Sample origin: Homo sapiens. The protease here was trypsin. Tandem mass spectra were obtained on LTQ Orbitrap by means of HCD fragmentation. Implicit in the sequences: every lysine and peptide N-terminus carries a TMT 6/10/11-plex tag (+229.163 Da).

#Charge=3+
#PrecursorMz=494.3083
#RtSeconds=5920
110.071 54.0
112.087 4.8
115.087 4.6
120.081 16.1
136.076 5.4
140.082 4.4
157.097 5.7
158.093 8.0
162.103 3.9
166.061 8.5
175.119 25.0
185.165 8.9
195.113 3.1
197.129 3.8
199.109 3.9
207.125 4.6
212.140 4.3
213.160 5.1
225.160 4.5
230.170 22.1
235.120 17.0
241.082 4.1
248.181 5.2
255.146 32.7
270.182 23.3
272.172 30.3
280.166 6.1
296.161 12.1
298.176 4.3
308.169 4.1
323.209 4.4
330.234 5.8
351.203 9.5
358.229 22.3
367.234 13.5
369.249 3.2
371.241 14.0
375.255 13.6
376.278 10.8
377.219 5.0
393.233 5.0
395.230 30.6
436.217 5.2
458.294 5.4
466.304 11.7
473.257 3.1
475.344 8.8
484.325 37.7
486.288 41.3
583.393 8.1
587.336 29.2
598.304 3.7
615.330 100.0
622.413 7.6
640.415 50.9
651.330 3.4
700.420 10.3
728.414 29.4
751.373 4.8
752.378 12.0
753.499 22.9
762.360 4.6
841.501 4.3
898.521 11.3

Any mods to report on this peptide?
No, nothing to report.

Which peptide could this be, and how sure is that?
1. QQEILGVLVPR: 0.99

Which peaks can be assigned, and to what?
112.087,immonium R-NH3
157.097,int. GV
158.093,y1-NH3+
175.119,y1+
185.165,int. VL-CO
197.129,int. VP
213.160,int. VL
230.170,tag ion
255.146,y2-NH3+
270.182,int. LGV
272.172,y2+
330.234,a1+
358.229,b1+
369.249,int. GVLV
371.241,y3+
458.294,a2+
484.325,y4+
486.288,b2+
583.393,y5+
587.336,a3+
598.304,b3-NH3+
615.330,b3+
640.415,y6+
700.420,a4+
728.414,b4+
753.499,y7+
841.501,b5+
898.521,b6+

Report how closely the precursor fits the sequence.
The error is +3.7 ppm relative to the theoretical m/z of 494.3065.

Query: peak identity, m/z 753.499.
The peak at m/z 753.499 belongs to y7+, i.e. the last 7 residues (LGVLVPR), charge 1+.